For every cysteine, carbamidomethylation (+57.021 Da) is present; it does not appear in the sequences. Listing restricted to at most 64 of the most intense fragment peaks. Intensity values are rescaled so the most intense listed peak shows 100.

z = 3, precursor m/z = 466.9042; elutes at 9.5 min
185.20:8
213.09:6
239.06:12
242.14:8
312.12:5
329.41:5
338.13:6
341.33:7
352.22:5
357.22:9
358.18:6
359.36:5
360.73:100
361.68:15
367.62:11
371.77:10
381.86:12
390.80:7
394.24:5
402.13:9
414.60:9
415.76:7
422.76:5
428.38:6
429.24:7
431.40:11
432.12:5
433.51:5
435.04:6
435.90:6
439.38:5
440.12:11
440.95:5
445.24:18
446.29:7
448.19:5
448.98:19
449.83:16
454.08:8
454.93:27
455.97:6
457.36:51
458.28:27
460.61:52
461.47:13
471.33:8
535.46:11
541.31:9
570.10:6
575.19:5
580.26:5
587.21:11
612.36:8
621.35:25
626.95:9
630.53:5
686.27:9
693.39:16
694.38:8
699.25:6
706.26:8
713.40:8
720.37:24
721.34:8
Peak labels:
y5+	541.31
y6+ +A	612.36
y7+ +T	713.40
y7++	357.22
y9++ +EV	471.33
b5+	587.21
b6+ +V	686.27
b7++ +T	394.24
b12++	626.95
y2-H2O+	242.14
b4-H2O+	440.12
Call: DREGEVTASHGLK
Estimated probability: 0.99
Also possible: none
Modifications: none
Chemical formula: C57H95N19O22
Mass error: +0.6 ppm
Share of listed intensity explained: 12%
From protein: Protein furry homolog (Fry, E9Q8I9)
Residues: 1390-1402
Species: Mus musculus
Neutral mass: 1397.691 Da

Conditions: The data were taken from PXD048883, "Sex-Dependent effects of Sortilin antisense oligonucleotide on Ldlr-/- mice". Species sampled: Mus musculus. The sample: material: aortic arch; genotype: Ldlr knockout; medium: high-fat diet; time: 15 weeks of treatment; treatment: control antisense oligonucleotide (ASO-CT). Protease for the digest: trypsin. These are CID spectra acquired on Orbitrap Fusion Lumos. MS2 resolution: low (0.5 m/z tolerance).